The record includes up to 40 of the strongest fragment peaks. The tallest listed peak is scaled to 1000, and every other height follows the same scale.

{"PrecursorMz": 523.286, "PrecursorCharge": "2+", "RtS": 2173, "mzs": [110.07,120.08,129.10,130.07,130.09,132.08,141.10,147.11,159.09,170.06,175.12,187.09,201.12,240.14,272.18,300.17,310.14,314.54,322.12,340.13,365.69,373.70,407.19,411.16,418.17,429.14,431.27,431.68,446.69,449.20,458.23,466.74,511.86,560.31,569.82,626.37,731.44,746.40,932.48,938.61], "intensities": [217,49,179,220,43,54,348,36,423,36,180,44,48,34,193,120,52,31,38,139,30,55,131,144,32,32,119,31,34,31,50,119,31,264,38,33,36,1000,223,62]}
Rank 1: IWWEQKR
ID confidence: 0.99
Lower-ranked matches: -
Molecular formula: C50H72N14O11
Bonds covered: 5 of 6
Precursor neutral mass: 1044.557 Da
Stretches of unproven order: Q5-K6
Assigned peaks: 746.40 = y5, 159.09 = immonium W, 560.31 = y4, 932.48 = y6, 272.18 = a2, 175.12 = y1, 300.17 = b2, 431.27 = y3, 466.74 = y6^2, 373.70 = y5^2, 458.23 = y6-17^2

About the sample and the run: The biological source of the sample is Homo sapiens. Fragmentation by HCD.